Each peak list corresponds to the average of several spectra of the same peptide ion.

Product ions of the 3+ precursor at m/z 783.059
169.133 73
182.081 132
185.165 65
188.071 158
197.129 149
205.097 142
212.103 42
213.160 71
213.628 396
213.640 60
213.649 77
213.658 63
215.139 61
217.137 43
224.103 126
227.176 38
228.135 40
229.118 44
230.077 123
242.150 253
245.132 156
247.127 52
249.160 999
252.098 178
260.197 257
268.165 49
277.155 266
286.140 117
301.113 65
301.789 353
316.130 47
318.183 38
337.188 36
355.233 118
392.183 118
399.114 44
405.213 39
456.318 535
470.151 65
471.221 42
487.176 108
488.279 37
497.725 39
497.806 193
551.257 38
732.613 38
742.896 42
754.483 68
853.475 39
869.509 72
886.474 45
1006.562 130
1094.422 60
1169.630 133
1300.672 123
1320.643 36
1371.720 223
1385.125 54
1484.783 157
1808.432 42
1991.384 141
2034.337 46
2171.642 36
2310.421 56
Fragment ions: 249.160 is a2, 456.318 is y4, 277.155 is b2, 260.197 is y2, 1371.720 is y12, 1484.783 is y13, 197.129 is int. PV, 1169.630 is y10, 1006.562 is y9, 1300.672 is y11, 392.183 is b3, 355.233 is int. AVLA, 286.140 is int. DAV, 169.133 is int. PV-28, 869.509 is y8, 213.160 is int. VL, 754.483 is y7, 185.165 is int. VL-28, 301.113 is int. DQG, 268.165 is int. GLP, 229.118 is int. LD, 742.896 is y13(2+)
Peptide: YLDN(+0.98)ADAVLAMYHDQGLPVLK
Estimated probability: 0.99
Chemical formula: C106H163N25O33S
Calculated monoisotopic mass: 2346.1566 Da
Explained intensity: 50%
Bonds covered: 11 of 20
From protein: 4-hydroxythreonine-4-phosphate dehydrogenase (pdxA, P19624)

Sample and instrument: The specimen is from Escherichia coli. The technique used to fragment the peptides was HCD.